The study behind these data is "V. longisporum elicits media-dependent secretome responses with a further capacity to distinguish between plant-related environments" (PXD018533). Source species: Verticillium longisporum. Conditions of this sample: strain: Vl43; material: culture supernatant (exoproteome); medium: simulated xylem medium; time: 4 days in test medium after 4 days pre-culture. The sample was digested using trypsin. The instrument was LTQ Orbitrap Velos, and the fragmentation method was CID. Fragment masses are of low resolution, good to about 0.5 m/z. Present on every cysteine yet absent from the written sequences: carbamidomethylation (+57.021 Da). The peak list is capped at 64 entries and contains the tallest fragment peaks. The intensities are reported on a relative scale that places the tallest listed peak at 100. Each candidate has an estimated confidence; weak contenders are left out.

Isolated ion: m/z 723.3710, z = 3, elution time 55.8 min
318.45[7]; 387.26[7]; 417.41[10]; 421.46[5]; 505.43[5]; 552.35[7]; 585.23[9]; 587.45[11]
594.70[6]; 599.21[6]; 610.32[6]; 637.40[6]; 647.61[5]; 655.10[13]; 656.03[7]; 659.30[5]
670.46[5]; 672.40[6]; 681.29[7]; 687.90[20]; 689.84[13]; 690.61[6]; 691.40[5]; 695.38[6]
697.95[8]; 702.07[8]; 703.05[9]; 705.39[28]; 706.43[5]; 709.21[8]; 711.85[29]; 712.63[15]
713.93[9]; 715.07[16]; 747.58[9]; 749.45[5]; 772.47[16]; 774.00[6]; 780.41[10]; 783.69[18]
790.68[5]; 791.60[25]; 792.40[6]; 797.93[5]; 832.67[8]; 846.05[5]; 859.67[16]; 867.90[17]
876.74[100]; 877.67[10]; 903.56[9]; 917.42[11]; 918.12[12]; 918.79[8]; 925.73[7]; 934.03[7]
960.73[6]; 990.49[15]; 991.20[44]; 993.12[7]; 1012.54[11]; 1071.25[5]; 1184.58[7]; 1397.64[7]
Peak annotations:
y3 +GNK	318.45
y6 +GIV	587.45
y8 +NA	772.47
y9 +S	859.67
y15^2+	783.69
y18^2+ +N(deam)IW	990.49
b10^2+	599.21
b14^2+	791.60
y4 or b4	417.41
y16^2+ or b16^2+	876.74
Proposed peptide: STN(deam)IWIDHLDLSNAGIVGNK
Estimated confidence: toss-up
Not ruled out: nothing close